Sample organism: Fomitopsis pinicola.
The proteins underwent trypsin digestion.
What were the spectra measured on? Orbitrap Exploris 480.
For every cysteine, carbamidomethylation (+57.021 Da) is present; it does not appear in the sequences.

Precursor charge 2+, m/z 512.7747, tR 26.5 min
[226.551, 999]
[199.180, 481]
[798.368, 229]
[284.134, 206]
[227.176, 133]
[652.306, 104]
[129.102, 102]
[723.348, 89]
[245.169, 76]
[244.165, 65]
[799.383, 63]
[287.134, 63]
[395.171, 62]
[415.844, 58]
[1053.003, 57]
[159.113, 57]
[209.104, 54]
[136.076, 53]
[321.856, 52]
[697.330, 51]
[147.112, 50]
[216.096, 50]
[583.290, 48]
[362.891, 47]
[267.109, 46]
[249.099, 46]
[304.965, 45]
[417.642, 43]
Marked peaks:
- 199.180: a2
- 227.176: b2
- 284.134: y3
- 287.134: internal TNA
- 395.171: y4-H2O
- 583.290: y6
- 697.330: y7
- 798.368: y8
Proposed sequence: LITNAVEHAG [90%]
Formula: C44H73N13O15; Calculated monoisotopic mass: 1023.5349 Da; Mass error: -0.1 ppm; Intensity explained: 37%; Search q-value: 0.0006